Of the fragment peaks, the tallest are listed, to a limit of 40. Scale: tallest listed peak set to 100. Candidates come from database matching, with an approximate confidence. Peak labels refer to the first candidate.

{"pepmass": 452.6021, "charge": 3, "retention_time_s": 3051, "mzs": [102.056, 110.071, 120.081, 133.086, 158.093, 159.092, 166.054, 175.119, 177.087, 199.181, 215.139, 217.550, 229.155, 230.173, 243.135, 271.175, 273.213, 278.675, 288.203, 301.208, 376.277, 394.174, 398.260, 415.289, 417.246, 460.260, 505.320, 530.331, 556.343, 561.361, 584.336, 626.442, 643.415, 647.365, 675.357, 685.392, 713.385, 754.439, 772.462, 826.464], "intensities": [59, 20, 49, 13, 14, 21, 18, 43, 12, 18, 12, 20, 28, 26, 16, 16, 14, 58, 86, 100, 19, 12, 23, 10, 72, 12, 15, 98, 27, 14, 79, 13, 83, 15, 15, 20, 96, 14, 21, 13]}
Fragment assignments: {"175.119": "y1", "288.203": "y2", "417.246": "y3", "530.331": "y4", "643.415": "y5", "772.462": "y6", "301.208": "b1", "398.260": "b2", "584.336": "b3", "713.385": "b4", "826.464": "b5", "158.093": "y1-17", "271.175": "y2-17", "754.439": "y6-18", "273.213": "a1", "556.343": "a3", "685.392": "a4", "215.139": "int EL-28", "243.135": "int EL", "102.056": "immonium E", "159.092": "immonium W", "230.173": "intact tag"}
Candidate peptides: {"[TMT6plex]-APWELLELR": "very high"}
Mass error: +2.4 ppm; Explained intensity: 73%; Cleavages seen: 8 of 8; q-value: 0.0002; Protein: Tyrosine--tRNA ligase, cytoplasmic (Yars1, Q4KM49); Location: 85-93; Taxon: Rattus norvegicus; Residues the ladder does not order: none

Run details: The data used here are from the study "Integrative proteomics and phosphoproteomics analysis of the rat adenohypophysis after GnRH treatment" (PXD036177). organism=Rattus norvegicus. Experimental condition: material: adenohypophysis; multiplexed conditions: negative control and GnRH (gonadorelin) treated. Proteins were digested with trypsin. Measured on Q Exactive HF (HCD).